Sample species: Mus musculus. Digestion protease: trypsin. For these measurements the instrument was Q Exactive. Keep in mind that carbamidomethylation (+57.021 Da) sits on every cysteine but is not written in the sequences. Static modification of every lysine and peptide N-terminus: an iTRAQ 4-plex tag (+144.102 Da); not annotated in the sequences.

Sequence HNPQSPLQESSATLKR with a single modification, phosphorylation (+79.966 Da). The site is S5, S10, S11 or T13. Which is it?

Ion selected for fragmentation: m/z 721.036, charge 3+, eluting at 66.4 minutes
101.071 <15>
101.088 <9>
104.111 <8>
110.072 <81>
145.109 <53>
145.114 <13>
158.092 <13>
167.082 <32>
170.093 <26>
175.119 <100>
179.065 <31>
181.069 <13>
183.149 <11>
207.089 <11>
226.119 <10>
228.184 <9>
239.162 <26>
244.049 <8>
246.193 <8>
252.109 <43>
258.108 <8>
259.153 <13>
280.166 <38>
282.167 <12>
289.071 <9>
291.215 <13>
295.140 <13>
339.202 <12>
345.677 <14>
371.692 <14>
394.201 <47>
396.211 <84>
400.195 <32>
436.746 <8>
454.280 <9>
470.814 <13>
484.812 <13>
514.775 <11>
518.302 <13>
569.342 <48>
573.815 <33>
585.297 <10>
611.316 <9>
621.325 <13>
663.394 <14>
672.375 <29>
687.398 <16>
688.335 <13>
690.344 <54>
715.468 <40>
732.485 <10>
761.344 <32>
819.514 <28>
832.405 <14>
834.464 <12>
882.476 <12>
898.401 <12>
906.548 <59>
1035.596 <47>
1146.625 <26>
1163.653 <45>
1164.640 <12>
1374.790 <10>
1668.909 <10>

The site is S5, that is, HNPQS(+79.97)PLQESSATLKR. What is seen for y7 at 906.548, y8 at 1035.596 and y9 at 1163.653 fits S5 and does not fit S10. Modification at S5 explains y7 at 906.548, y8 at 1035.596 and y9 at 1163.653; modification at S11 does not. y7 at 906.548, y8 at 1035.596 and y9 at 1163.653 can be explained by S5 but not by T13.

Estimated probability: 99%
Peak labels:
101.071,immonium Q
110.072,immonium H
145.109,intact tag
158.092,y1-NH3
175.119,y1
226.119,int(PQ)
258.108,int(QE)
282.167,b1
339.202,int(PLQ)
345.677,b5-H3PO4^2
394.201,b6-H3PO4^2
396.211,b2
514.775,b8-H3PO4^2
518.302,y8^2
573.815,y9-NH3^2
621.325,b4
687.398,y11^2
690.344,b5-H3PO4
715.468,y5-NH3
732.485,y5
819.514,y6
834.464,y14-H3PO4^2
906.548,y7
1035.596,y8
1146.625,y9-NH3
1163.653,y9